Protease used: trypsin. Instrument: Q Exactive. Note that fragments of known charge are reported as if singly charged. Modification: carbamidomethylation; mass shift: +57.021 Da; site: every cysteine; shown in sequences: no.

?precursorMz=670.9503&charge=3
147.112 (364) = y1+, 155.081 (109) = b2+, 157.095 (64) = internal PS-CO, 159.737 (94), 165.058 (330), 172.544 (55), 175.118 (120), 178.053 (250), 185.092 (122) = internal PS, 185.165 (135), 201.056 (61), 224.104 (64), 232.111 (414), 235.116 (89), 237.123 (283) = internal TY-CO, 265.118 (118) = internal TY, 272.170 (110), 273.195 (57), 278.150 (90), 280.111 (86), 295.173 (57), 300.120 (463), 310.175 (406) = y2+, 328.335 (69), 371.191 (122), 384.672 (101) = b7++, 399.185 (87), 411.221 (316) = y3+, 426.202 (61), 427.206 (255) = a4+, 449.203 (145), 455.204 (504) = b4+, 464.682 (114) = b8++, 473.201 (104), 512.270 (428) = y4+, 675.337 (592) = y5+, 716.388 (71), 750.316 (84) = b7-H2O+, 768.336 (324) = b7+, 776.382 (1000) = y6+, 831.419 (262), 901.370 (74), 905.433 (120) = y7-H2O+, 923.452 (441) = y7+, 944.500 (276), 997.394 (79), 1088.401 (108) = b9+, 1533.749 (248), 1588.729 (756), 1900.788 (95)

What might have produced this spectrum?
  GPYHPSECCFTYTTYK (prob. 99%)

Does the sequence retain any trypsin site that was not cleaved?
It has none.

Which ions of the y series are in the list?
y1, y2, y3, y4, y5, y6 and y7.

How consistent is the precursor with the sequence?
The mass error is +0.1 ppm, as the calculated m/z is 670.9502.

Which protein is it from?
C-C motif chemokine 14 (CCL14, Q16627), residues 28 to 43.